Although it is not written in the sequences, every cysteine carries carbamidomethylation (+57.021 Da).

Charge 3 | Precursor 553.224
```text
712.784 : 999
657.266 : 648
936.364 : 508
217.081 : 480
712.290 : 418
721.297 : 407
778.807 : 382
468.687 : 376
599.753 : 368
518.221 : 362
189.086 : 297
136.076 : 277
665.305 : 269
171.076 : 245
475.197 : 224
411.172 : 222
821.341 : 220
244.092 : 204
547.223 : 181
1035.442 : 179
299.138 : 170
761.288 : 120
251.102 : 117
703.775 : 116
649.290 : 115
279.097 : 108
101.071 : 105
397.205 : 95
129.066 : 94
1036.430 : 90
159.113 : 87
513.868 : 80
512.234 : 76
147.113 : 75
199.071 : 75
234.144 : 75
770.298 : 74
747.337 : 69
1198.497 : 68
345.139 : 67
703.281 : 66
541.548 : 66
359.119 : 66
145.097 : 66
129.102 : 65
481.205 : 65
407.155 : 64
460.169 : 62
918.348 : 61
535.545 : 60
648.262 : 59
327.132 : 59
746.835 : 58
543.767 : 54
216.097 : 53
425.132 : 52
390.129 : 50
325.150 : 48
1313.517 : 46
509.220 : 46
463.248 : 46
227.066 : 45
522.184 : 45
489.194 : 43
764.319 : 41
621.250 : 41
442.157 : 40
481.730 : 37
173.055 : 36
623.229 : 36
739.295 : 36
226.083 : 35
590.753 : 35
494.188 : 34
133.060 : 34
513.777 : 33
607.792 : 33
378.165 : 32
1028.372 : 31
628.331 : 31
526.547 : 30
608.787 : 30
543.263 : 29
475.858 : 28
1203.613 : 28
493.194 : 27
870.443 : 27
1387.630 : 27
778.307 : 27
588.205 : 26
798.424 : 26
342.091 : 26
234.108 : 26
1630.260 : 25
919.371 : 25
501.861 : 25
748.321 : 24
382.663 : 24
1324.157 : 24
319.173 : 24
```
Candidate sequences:
- TDQDYVDGDHDYSK (confidence 99%)
Modifications: none; Molecular formula: C69H96N18O30
Peak annotations:
* 712.784 = y12-NH3 2+
* 657.266 = y11 2+
* 936.364 = y8
* 217.081 = b2
* 712.290 = y12-H2O 2+
* 721.297 = y12 2+
* 778.807 = y13 2+
* 468.687 = y8 2+
* 599.753 = y10 2+
* 518.221 = y9 2+
* 189.086 = a2
* 136.076 = Imm-Y
* 411.172 = y7 2+
* 821.341 = y7
* 244.092 = internal DQ
* 547.223 = precursor-H2O 3+
* 1035.442 = y9
* 251.102 = internal YS
* 649.290 = y5
* 279.097 = internal DY
* 101.071 = Imm-Q
* 397.205 = y3
* 512.234 = y4
* 147.113 = y1
* 199.071 = b2-H2O
* 234.144 = y2
* 770.298 = y13-NH3 2+
* 1198.497 = y10
* 345.139 = b3
* 359.119 = internal DQD
* 129.102 = y1-H2O
* 407.155 = internal QDY
* 460.169 = b4
* 918.348 = y8-H2O
* 648.262 = y11-H2O 2+
* 327.132 = b3-H2O
* 216.097 = internal DQ-CO
* 325.150 = y5 2+
* 1313.517 = y11
* 509.220 = y9-H2O 2+
* 522.184 = internal DQDY
* 764.319 = y6
* 442.157 = b4-H2O
* 173.055 = internal DG
* 623.229 = b5
* 590.753 = y10-H2O 2+
* 378.165 = internal DYV
* 493.194 = internal DYVD
* 382.663 = y6 2+

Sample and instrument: Recorded for this sample: run type: standard. The technique used to fragment the peptides was HCD. Sample: chemically synthesised peptides.